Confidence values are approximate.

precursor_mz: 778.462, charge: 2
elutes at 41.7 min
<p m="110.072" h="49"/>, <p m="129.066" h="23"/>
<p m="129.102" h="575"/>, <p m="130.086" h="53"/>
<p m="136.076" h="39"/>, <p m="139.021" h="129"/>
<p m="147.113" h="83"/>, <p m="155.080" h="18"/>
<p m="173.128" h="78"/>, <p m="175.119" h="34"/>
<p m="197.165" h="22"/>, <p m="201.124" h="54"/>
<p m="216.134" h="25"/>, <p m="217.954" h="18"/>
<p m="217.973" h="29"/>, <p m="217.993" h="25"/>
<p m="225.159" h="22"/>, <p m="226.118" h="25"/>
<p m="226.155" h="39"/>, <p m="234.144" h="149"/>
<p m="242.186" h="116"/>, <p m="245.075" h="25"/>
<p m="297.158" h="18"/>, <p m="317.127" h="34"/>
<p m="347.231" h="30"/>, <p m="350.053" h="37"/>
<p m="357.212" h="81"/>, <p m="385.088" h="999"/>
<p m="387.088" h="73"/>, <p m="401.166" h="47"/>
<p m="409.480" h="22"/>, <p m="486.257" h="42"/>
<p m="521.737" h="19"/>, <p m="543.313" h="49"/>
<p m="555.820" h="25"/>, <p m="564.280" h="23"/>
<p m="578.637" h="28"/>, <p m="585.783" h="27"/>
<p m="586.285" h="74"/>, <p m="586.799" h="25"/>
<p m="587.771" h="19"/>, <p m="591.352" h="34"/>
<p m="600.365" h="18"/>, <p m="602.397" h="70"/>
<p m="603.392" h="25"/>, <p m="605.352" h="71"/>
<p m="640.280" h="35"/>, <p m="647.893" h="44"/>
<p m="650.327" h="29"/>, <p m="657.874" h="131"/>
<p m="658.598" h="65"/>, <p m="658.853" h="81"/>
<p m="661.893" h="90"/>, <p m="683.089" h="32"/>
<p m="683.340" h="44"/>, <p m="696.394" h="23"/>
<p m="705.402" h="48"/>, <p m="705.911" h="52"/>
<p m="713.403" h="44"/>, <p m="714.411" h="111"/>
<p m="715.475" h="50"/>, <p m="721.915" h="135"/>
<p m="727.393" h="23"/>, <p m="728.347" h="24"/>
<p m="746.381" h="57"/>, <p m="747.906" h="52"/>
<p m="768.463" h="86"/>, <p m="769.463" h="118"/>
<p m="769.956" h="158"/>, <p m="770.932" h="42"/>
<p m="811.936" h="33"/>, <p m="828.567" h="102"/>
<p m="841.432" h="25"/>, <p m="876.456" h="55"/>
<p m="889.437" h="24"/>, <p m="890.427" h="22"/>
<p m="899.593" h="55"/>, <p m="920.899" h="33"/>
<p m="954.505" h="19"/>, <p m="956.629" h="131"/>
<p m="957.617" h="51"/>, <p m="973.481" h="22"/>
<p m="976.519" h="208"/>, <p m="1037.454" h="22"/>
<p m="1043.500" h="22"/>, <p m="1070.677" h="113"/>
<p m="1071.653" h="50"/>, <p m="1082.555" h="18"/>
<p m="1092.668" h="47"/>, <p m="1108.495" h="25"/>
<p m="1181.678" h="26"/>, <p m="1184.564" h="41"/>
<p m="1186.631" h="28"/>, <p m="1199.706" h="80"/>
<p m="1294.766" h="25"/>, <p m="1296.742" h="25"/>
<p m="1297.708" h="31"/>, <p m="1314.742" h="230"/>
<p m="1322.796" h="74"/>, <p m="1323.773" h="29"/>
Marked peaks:
* 129.102 = y1-H2O
* 130.086 = y1-NH3
* 147.113 = y1
* 216.134 = y2-H2O
* 225.159 = b2-NH3
* 234.144 = y2
* 242.186 = b2
* 347.231 = y3
* 357.212 = b3
* 486.257 = b4
* 555.820 = b10²⁺
* 591.352 = y11-H2O²⁺
* 600.365 = y11²⁺
* 602.397 = y5
* 605.352 = b11²⁺
* 657.874 = y12²⁺
* 661.893 = b12²⁺
* 696.394 = b13-H2O²⁺
* 705.402 = b13²⁺
* 713.403 = y13-NH3²⁺
* 715.475 = y6
* 721.915 = y13²⁺
* 728.347 = b7
* 769.463 = p-H2O²⁺
* 769.956 = p-NH3²⁺
* 828.567 = y7
* 841.432 = b8
* 899.593 = y8
* 956.629 = y9
* 1070.677 = y10
* 1181.678 = y11-H2O
* 1199.706 = y11
* 1296.742 = y12-H2O
* 1297.708 = y12-NH3
* 1314.742 = y12
* 1322.796 = b12
Potential peptides:
1) LKDENGALIRVISK, 0.99
Chemical formula: C68H122N20O21; Calculated mass: 1554.9093 Da; Share of listed intensity explained: 46%; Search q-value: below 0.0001; Precursor neutral mass: 1554.909 Da; Stretches of unproven order: none

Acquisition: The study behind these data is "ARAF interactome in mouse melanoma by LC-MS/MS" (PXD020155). In terms of species, the sample is from Mus musculus. Digestion was done with trypsin. Acquired on Q Exactive HF-X with HCD.